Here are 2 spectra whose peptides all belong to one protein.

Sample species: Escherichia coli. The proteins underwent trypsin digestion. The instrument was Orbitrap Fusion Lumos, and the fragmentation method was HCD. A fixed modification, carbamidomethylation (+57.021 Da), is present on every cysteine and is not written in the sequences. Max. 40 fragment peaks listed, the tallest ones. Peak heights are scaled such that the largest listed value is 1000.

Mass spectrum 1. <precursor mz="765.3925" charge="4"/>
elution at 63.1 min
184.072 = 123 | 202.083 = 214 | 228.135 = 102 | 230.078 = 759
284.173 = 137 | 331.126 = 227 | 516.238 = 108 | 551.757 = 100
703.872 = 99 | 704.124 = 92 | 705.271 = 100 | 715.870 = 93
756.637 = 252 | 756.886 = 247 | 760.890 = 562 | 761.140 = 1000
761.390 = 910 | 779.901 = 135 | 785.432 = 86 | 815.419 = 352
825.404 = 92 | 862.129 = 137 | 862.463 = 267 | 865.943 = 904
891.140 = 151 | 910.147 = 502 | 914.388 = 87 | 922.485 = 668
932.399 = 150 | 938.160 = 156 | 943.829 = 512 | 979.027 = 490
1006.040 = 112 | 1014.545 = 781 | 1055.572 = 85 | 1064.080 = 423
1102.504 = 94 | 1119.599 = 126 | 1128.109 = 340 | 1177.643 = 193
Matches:
1) NDTGSTEVQVALLTAQINHLQGHFAEHK (confidence 99%)
Annotated peaks: 202.083 (a2+), 228.135 (int(VQ)), 230.078 (b2+), 284.173 (y2+), 331.126 (b3+), 705.271 (b7+), 715.870 (y12++), 760.890 (p-H2O++++), 761.140 (p-NH3++++), 761.390 (p-NH3++++ isotope), 779.901 (y13++), 785.432 (y21+++), 815.419 (y14++), 825.404 (y7+), 862.129 (y23+++), 862.463 (y23+++ isotope), 865.943 (y15++), 891.140 (y24+++), 910.147 (y25+++), 914.388 (b9-H2O+), 922.485 (y16++), 932.399 (b9+), 943.829 (y26+++), 979.027 (y17++), 1006.040 (y18-NH3++), 1014.545 (y18++), 1055.572 (y19-NH3++), 1064.080 (y19++), 1102.504 (b11+), 1119.599 (y20-NH3++), 1128.109 (y20++), 1177.643 (y21++)

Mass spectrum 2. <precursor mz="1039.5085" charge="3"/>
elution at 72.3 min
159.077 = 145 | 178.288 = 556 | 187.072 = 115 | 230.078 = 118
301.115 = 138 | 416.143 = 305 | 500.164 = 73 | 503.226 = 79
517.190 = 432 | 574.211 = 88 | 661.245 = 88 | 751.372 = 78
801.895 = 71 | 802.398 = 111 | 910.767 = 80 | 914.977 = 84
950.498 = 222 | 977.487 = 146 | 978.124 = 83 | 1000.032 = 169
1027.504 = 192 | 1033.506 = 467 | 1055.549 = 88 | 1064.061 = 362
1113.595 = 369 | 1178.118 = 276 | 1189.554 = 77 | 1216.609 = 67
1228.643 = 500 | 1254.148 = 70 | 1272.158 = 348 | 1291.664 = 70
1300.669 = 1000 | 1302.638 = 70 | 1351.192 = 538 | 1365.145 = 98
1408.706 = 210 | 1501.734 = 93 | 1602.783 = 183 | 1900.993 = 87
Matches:
1) DANDTGSTEVQVALLTAQINHLQGHFAEH (confidence 99%)
Annotated peaks: 159.077 (a2+), 187.072 (b2+), 230.078 (int(ND)), 301.115 (b3+), 416.143 (b4+), 500.164 (b5-NH3+), 503.226 (y4+), 517.190 (b5+), 574.211 (b6+), 661.245 (b7+), 751.372 (y13++), 801.895 (y14++), 802.398 (y14++ isotope), 914.977 (y16++), 950.498 (y17++), 977.487 (y27+++), 1000.032 (y18++), 1033.506 (p-H2O+++), 1055.549 (y19-NH3++), 1064.061 (y19++), 1113.595 (y20++), 1178.118 (y21++), 1189.554 (y10+), 1228.643 (y22++), 1272.158 (y23++), 1291.664 (y24-H2O++), 1300.669 (y24++), 1302.638 (y11+), 1351.192 (y25++), 1408.706 (y26++), 1501.734 (y13+), 1602.783 (y14+)

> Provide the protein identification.
Small ribosomal subunit protein uS15 (rpsO, Q8X9M2).

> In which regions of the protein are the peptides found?
DANDTGSTEVQVALLTAQINHLQGHFAEH (18-46), NDTGSTEVQVALLTAQINHLQGHFAEHK (20-47).

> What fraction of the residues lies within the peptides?
They cover 30 of 89 residues (34%).